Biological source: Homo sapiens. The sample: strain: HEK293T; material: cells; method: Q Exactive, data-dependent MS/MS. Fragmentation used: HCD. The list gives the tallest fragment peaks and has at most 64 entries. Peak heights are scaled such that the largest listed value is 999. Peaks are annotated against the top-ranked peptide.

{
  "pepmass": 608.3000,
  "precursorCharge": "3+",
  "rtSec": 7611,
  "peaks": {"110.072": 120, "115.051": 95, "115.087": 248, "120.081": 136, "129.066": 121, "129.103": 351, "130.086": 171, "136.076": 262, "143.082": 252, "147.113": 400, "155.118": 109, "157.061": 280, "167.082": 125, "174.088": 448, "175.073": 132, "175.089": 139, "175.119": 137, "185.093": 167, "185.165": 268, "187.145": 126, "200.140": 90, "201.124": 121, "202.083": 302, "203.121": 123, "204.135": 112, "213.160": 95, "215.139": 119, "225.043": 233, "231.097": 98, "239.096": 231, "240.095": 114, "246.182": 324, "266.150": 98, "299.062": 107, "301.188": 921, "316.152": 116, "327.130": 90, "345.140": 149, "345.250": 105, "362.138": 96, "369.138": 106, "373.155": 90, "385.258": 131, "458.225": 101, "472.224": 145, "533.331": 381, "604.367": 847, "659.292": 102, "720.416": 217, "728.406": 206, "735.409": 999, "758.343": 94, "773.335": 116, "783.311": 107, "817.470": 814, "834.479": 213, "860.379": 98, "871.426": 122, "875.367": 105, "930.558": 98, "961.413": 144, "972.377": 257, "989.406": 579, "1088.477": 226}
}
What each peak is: 147.113 -> y1 +K | 246.182 -> y2 +V | 345.250 -> y3 +V | 533.331 -> y5 +ST | 604.367 -> y6 +A | 735.409 -> y7 +M | 834.479 -> y8 +V | 202.083 -> b2 +NS | 472.224 -> b5 +GGR | 773.335 -> b7 +WD | 989.406 -> b9 +SE | 1088.477 -> b10 +V | 129.103 -> y1-H2O | 130.086 -> y1-NH3 | 215.139 -> y4-NH3(2+) | 972.377 -> b9-NH3 | 174.088 -> a2 | 961.413 -> a9 | 115.051 -> GG internal | 201.124 -> TV internal | 316.152 -> SEV internal
Hits:
1) NSGGRWDSEVMASTVVK (0.99)
Mods: none
Formula: C76H123N23O27S
Monoisotopic mass: 1821.8679 Da
Precursor mass error: +5.6 ppm
Bonds covered: 10 of 16
Protein match: NAD(P)H-hydrate epimerase (NAXE, Q8NCW5)
Species: Homo sapiens
Observed mass: 1821.878 Da